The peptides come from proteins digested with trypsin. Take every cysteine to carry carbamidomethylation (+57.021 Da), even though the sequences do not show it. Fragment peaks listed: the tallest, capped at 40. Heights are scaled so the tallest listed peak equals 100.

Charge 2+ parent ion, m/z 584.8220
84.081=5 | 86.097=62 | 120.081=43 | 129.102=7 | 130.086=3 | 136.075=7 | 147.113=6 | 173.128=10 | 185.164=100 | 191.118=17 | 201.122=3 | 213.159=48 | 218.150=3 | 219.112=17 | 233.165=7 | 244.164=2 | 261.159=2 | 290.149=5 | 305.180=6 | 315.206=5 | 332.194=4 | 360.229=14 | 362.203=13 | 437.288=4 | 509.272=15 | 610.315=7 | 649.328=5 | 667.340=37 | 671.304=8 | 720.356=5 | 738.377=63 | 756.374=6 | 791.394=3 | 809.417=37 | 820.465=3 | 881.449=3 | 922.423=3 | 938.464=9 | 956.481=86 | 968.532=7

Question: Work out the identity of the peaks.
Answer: 185.164 is a2 | 956.481 is y10 | 738.377 is y8 | 86.097 is imm. L/I | 213.159 is b2 | 120.081 is imm. F | 809.417 is y9 | 667.340 is y7 | 191.118 is internal FA-CO | 219.112 is internal FA | 509.272 is y5 | 360.229 is b3 | 362.203 is y4 | 938.464 is y10-H2O | 129.102 is y1-H2O | 610.315 is y6 | 233.165 is internal IF-CO | 147.113 is y1 | 305.180 is y3 | 649.328 is y7-H2O | 84.081 is imm. K-NH3 | 290.149 is internal FAA | 332.194 is internal IFA | 201.122 is y2-NH3 | 130.086 is y1-NH3 | 218.150 is y2 | 261.159 is internal IF

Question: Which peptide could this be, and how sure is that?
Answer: {"VIFAAGTFGSAK": 0.99}

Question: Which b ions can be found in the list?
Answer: b2 and b3.

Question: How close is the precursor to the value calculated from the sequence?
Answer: m/z (calc) = 584.8217; error = +0.5 ppm.

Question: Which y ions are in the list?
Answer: y1, y2, y3, y4, y5, y6, y7, y8, y9 and y10.

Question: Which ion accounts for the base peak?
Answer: You are looking at a2 at m/z 185.164, which corresponds to the first 2 residues (VI), charge 1+, minus CO.